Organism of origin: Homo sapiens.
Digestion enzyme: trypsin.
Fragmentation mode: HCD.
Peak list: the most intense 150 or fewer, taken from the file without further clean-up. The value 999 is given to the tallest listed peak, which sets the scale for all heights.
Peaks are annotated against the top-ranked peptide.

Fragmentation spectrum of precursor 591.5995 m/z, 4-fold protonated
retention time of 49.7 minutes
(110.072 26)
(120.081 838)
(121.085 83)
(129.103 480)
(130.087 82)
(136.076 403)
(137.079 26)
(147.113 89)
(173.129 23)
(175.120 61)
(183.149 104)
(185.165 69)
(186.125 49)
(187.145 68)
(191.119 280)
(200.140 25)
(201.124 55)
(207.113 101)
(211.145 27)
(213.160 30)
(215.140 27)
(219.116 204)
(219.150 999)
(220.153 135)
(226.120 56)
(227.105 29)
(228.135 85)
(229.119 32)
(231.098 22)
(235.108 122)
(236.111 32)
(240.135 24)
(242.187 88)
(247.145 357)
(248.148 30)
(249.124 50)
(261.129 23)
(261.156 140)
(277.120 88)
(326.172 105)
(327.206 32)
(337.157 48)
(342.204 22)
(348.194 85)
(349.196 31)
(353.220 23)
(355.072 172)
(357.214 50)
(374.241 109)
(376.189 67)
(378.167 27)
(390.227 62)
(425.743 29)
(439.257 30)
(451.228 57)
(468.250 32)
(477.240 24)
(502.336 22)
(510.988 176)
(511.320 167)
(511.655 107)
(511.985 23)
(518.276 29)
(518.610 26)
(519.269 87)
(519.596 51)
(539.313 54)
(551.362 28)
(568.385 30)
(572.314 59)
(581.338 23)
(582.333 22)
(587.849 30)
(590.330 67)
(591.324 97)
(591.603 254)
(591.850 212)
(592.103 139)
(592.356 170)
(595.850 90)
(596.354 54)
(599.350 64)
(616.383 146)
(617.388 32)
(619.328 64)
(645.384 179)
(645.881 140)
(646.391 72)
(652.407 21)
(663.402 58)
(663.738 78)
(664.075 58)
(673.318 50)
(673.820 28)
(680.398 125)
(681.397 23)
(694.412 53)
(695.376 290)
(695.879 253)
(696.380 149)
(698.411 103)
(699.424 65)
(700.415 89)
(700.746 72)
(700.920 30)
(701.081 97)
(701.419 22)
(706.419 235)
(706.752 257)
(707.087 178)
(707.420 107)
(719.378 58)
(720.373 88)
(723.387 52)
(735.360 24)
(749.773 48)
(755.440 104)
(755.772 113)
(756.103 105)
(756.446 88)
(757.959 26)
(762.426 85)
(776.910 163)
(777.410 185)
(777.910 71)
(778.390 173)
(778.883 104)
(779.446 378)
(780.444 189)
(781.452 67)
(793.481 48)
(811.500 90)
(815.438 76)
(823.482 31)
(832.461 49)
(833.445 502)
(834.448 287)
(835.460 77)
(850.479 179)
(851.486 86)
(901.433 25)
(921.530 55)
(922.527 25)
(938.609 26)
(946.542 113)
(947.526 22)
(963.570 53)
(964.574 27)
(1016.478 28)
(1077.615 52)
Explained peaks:
* 120.081 = F immonium
* 121.085 = F immonium+i
* 129.103 = y1-18
* 130.087 = y1-17
* 136.076 = Y immonium
* 137.079 = Y immonium+i
* 147.113 = y1
* 185.165 = internal VL-28
* 187.145 = internal TL-28
* 200.140 = internal LN-28
* 201.124 = internal DL-28
* 207.113 = internal AY-28
* 213.160 = internal VL
* 215.140 = internal TL
* 219.150 = a2
* 220.153 = a2+i
* 228.135 = internal LN
* 229.119 = internal DL
* 231.098 = internal ET
* 235.108 = internal AY
* 236.111 = internal AY+i
* 242.187 = internal LK
* 247.145 = b2
* 248.148 = b2+i
* 249.124 = internal FE-28
* 261.156 = y2
* 277.120 = internal FE
* 327.206 = internal VLN
* 348.194 = a3
* 349.196 = a3+i
* 357.214 = y3-17
* 374.241 = y3
* 376.189 = b3
* 378.167 = internal FET
* 390.227 = y6^2
* 425.743 = y7^2
* 477.240 = b4
* 502.336 = y4
* 510.988 = y13^3
* 511.320 = y13^3+i
* 511.655 = y13^3+2i
* 511.985 = y13^3+3i
* 539.313 = y9^2
* 572.314 = b5-18
* 591.603 = precursor^4
* 591.850 = precursor^4+i
* 592.103 = precursor^4+2i
* 592.356 = precursor^4+3i
* 595.850 = y10^2
* 596.354 = y10^2+i
* 599.350 = y5-17
* 616.383 = y5
* 617.388 = y5+i
* 645.384 = y11^2
* 645.881 = y11^2+i
* 663.402 = y17^3
* 663.738 = y17^3+i
* 664.075 = y17^3+2i
* 700.415 = b6-18
* 706.419 = y18^3
* 706.752 = y18^3+i
* 707.087 = y18^3+2i
* 707.420 = y18^3+3i
* 755.440 = y19^3
* 755.772 = y19^3+i
* 756.103 = y19^3+2i
* 762.426 = y6-17
* 779.446 = y6
* 780.444 = y6+i
* 781.452 = y6+2i
* 815.438 = b7-18
* 823.482 = y14^2
* 833.445 = b7
* 834.448 = b7+i
* 850.479 = y7
* 851.486 = y7+i
* 946.542 = b8
* 963.570 = y8
* 964.574 = y8+i
* 1077.615 = y9
Assignment: VFETLKDLKVLNLAYNKINK, firm
Molecular formula: C110H183N27O30
Precursor error: +2.7 ppm
Matched intensity: 68%
Source protein: Toll-like receptor 5 (TLR5, O60602)
Taxon: Homo sapiens
Neutral mass: 2362.369 Da